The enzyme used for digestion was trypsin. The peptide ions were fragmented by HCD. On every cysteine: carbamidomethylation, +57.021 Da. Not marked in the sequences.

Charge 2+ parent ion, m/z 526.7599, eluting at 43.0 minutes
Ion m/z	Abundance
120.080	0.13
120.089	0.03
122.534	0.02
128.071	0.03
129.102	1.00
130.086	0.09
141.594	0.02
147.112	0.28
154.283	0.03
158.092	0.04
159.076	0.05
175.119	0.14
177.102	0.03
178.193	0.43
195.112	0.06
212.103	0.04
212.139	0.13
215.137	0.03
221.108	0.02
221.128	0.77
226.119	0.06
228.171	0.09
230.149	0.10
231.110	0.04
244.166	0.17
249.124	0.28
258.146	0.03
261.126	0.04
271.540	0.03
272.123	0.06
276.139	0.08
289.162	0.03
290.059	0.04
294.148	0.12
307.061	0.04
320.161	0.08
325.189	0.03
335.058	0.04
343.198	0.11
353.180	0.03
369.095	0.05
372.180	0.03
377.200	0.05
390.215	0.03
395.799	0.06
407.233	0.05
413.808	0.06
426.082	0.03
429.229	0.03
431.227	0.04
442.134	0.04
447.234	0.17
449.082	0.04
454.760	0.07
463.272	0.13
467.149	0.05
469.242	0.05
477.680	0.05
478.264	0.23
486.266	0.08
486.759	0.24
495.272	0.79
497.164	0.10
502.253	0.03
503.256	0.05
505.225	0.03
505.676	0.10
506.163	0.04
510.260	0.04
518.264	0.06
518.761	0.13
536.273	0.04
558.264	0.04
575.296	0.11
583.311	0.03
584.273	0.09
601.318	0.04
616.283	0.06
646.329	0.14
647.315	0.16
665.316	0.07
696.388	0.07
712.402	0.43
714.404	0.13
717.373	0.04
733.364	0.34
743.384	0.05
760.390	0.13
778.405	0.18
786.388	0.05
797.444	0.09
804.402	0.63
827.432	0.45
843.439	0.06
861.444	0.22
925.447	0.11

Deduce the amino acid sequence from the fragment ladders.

The precursor m/z of 526.7599 at charge 2+ translates to a neutral mass of 1051.505 Da.

Series: y; read from: C-terminus; start: water plus a proton (19.018):
y1 175.119: +156.101 = R
y(n) 289.162: +114.043 = a mass that would fit N, or G + G
y(n) 390.215: +101.053 = T
y(n) 447.234: +57.019 = G
y(n) 575.296: +128.062 = Q
y(n) 646.329: +71.033 = A
y(n) 733.364: +87.035 = S
y(n) 804.402: +71.038 = A
Taking the last y ion from MH+ leaves 248.11 = a gap that could be F + T

The b series goes from the N-terminus, and its starting value is a proton (1.007):
b2 249.124: +248.117 = a gap that could be F + T
b3 320.161: +71.037 = A

These steps get as far as [248.117]ASAQGT[114.043]R, leaving the gaps open.

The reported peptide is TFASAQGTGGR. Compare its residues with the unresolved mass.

248.117 Da is TF, whose residues add up to 248.116.
114.043 Da is GG, whose residues add up to 114.043.
The peptide's calculated mass is 1051.505 Da.

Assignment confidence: almost certain, 99%
Assigned peaks: imm F = 120.08, y1-NH3 = 158.09, y1 = 175.12, a2 = 221.13, b2-H2O = 231.11, b2 = 249.12, y3 = 289.16, b3 = 320.16, y4 = 390.22, y5-H2O = 429.23, y5 = 447.23, y6-NH3 = 558.26, y6 = 575.30, y7 = 646.33, y8 = 733.36, y9-H2O = 786.39, y9 = 804.40